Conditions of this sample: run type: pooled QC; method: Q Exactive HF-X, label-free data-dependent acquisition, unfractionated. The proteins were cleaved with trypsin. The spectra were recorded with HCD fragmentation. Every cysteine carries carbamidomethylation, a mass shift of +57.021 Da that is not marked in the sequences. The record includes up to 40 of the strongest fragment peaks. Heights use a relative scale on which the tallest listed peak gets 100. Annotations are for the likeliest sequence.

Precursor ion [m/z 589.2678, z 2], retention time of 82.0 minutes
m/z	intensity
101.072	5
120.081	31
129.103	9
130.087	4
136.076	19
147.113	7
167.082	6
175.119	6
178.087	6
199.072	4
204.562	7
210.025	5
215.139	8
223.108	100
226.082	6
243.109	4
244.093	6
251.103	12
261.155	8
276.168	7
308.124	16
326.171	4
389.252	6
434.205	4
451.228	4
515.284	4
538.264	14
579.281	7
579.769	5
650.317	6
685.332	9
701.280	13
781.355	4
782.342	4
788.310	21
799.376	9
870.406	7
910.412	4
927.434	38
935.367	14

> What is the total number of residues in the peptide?
It has 10 residues.

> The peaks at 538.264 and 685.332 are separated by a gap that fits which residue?
The gap is 147.068, which matches phenylalanine (F), residue mass 147.068.

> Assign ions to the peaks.
147.113 y1 +K, 261.155 y2 +N, 451.228 y3 +W(kyn), 538.264 y4 +S, 685.332 y5 +F, 799.376 y6 +N, 870.406 y7 +A, 927.434 y8 +G, 251.103 b2 +SY, 308.124 b3 +G, 129.103 y1-H2O, 130.087 y1-NH3, 434.205 y3-NH3, 781.355 y6-H2O, 782.342 y6-NH3, 910.412 y8-NH3, 223.108 a2, 243.109 internal-GAN, 120.081 immonium F, 136.076 immonium Y

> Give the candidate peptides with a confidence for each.
SYGANFSW(kyn)NK
Match confidence: 90%

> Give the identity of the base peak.
The ion at m/z 223.108 is a2, corresponding to the first 2 residues (SY), charge 1+, minus CO.

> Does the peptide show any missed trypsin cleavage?
No.

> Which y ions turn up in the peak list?
y1, y2, y3, y4, y5, y6, y7 and y8.